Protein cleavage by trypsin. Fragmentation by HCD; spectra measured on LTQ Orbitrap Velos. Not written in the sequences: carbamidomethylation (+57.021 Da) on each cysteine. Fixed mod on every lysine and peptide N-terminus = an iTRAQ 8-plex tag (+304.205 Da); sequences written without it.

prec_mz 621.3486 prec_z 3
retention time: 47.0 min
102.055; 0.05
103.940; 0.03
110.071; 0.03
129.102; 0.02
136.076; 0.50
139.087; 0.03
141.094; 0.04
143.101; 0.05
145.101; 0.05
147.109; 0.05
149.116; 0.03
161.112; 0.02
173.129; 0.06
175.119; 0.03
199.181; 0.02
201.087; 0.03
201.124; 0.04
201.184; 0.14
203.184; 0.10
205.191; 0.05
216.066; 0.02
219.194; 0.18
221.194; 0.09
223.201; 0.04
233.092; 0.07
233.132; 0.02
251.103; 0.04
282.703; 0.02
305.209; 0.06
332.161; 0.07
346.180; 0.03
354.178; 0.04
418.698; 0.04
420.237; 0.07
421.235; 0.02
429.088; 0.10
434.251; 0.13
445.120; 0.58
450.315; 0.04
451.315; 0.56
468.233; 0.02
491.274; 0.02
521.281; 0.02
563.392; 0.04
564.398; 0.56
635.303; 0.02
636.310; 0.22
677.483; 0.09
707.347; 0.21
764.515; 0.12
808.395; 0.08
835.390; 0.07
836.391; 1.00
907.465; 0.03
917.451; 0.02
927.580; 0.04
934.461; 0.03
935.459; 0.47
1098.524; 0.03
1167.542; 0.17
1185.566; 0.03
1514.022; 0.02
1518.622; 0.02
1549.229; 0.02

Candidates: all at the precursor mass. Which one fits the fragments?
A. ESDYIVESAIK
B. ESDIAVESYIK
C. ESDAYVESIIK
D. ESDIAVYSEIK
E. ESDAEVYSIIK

E (ESDAEVYSIIK). A count of matched b and y ions gives 6 for A, 6 for B, 11 for C, 6 for D and 13 for E.

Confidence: confident
Fragment annotation: y1 = 451.315; y2 = 564.398; y2++ = 282.703; y3 = 677.483; y4 = 764.515; y5 = 927.580; b1 = 434.251; b2 = 521.281; b3 = 636.310; b4 = 707.347; b5 = 836.391; b6 = 935.459; b7 = 1098.524; b6-H2O = 917.451; b8-H2O = 1167.542; a5 = 808.395; a6 = 907.465; int. SI-CO = 173.129; int. AE = 201.087; int. SI = 201.124; int. YS-H2O = 233.092; int. YS = 251.103; imm. E = 102.055; imm. Y = 136.076; tag ion = 305.209